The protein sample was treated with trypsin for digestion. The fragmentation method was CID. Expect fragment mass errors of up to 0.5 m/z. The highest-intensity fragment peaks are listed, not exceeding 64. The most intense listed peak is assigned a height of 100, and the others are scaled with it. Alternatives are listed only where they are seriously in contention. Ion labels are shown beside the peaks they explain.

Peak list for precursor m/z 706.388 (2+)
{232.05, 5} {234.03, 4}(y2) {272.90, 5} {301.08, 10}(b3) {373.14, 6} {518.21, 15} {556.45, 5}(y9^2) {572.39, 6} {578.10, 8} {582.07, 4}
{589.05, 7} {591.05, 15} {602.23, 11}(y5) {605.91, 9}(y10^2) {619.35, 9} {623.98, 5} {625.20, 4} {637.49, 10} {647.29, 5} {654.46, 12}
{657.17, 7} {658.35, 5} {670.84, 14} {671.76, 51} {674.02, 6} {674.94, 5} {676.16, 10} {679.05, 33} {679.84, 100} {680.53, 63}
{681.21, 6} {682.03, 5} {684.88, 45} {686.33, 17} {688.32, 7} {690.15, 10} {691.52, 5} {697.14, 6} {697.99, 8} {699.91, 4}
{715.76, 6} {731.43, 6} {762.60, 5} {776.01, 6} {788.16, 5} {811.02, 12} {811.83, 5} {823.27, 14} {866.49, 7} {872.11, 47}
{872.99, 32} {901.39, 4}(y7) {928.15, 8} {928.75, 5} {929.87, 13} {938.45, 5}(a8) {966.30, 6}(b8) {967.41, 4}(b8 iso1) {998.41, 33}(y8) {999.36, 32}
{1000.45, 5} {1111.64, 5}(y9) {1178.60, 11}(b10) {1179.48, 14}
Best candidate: [+57.0215]-SGVLPWLRPDSK (prob. 30%)
Measured neutral mass: 1410.761 Da